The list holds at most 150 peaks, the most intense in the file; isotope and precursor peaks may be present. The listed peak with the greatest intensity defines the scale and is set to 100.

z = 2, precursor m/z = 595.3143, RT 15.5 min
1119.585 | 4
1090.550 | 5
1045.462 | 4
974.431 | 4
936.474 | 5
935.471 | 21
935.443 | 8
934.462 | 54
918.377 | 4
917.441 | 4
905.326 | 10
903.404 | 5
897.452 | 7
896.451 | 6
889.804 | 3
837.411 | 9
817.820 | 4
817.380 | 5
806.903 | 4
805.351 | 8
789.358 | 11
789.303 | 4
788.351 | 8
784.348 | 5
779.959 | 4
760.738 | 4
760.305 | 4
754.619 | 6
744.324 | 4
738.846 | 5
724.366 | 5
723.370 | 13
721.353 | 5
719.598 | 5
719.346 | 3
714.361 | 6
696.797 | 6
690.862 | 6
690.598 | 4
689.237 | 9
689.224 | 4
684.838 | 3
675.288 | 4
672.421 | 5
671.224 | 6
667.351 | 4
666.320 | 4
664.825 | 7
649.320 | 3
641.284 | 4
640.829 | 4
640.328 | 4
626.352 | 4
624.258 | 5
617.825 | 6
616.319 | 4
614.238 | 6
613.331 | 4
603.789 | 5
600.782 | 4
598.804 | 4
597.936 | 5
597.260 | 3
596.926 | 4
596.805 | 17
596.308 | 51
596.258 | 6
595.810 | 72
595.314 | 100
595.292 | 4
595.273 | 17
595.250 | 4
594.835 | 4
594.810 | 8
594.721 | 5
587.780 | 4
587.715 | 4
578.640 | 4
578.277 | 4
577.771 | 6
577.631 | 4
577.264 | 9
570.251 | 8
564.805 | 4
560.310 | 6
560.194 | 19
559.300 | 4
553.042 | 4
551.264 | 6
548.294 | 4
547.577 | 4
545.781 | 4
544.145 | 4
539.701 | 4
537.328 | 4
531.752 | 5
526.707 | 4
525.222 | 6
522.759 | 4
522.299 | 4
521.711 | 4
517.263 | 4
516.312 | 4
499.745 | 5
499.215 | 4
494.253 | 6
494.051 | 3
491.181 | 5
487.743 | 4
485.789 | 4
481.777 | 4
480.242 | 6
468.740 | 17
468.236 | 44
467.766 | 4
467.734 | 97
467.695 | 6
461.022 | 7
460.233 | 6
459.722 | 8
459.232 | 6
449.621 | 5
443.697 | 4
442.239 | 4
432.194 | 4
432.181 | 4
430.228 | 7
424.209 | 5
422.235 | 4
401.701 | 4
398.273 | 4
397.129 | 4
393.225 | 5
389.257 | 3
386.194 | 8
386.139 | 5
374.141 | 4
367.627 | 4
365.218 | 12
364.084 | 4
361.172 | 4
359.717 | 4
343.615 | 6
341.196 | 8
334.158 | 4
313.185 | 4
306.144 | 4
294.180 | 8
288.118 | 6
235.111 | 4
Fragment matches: y2 = 294.180; y3 = 365.218; y8^2 = 467.734; y8^2 iso1 = 468.236; y8^2 iso2 = 468.740; y4 = 480.242; y9^2 = 517.263; y10^2 = 545.781; int PNKDD = 570.251; y5-18 = 577.264; precursor^2 = 595.314; precursor^2 iso1 = 595.810; precursor^2 iso2 = 596.308; precursor^2 iso3 = 596.805; int PNKDDA = 641.284; y6 = 723.370; y7 = 837.411; b9 = 896.451; y8-17 = 917.441; y8 = 934.462; y8 iso1 = 935.471; y8 iso2 = 936.474; y10 = 1090.550
Best hit: VGVPNKDDAFK
How sure: near certain, 99%
Formula: C53H84N14O17; Theoretical neutral mass: 1188.6139 Da; Explained intensity: 47%; Precursor neutral mass: 1188.614 Da

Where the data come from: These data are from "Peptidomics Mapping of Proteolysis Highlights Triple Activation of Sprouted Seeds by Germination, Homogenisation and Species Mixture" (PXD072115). Spectra were acquired on timsTOF Pro.